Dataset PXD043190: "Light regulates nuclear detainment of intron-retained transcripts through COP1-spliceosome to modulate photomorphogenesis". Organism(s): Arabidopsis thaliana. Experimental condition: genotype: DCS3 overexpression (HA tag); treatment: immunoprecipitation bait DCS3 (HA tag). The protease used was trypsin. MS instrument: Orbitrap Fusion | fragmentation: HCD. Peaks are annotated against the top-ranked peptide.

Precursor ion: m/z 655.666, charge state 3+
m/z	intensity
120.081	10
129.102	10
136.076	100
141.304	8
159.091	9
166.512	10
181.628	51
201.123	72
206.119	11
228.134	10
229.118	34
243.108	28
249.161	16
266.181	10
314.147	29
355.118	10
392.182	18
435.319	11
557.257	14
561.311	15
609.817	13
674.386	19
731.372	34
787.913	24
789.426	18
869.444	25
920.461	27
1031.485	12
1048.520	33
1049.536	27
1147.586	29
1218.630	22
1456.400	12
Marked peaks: 561.311 y5, 789.426 y7, 920.461 y8, 1048.520 y9, 1147.586 y10, 1218.630 y11, 609.817 y11^2+, 229.118 b2, 392.182 b3, 129.102 y1-H2O, 1031.485 y9-NH3, 201.123 a2, 228.134 IN internal, 243.108 NQ internal, 314.147 NQA internal, 136.076 imm Y
Peptide call: DLYINQAVQMDISGNRK, firm
Modifications: none; Molecular formula: C83H137N25O28S; Share of listed intensity explained: 61%; Bond coverage: 8 of 16; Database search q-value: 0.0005; From protein: Small ribosomal subunit protein eS7y (RPS7B, Q9M885); Residues: 43-59; Species: Arabidopsis thaliana